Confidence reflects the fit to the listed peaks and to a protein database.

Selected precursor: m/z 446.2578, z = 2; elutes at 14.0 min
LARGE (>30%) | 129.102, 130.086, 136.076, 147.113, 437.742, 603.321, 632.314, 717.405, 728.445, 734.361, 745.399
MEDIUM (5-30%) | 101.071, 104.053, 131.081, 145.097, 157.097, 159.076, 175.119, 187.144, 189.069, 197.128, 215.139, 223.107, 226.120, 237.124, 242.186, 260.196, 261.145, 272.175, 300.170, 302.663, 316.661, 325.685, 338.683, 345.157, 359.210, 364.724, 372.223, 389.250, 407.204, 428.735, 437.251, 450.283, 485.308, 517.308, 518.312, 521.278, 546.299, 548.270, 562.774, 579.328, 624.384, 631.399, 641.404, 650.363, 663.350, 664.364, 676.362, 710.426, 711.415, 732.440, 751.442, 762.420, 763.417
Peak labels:
mz,ion
147.11,y1 +K
260.20,y2 +L
485.31,y4 +PQ
641.40,y5 +R
728.45,y6 +S
364.72,y6++
407.20,b3 +YSR
632.31,b5 +PQ
316.66,b5++
745.40,b6 +L
129.10,y1-H2O
130.09,y1-NH3
242.19,y2-H2O
624.38,y5-NH3
710.43,y6-H2O
711.42,y6-NH3
223.11,a2
717.41,a6
437.25,precursor-H2O++
437.74,precursor-NH3++
226.12,internal-PQ
101.07,Imm-Q
136.08,Imm-Y
Hits:
#1 YSRPQLK	very high
Molecular formula: C40H66N12O11; Intensity explained: 59%; Bond coverage: 5 of 6; Taxon: Cellulophaga lytica; Measured neutral mass: 890.501 Da; Cleavage: one end was not made by the enzyme; Residues the ladder does not order: P4-Q5

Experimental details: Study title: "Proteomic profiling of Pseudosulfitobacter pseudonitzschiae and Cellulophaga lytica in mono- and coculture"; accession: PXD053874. Organisms in this study: Cellulophaga lytica and Pseudosulfitobacter pseudonitzschiae. Sample conditions: material: cells from agar colonies; medium: RMAR agar (1.2% agar). Cleaved with trypsin. Data were collected with HCD fragmentation on Orbitrap Exploris 480.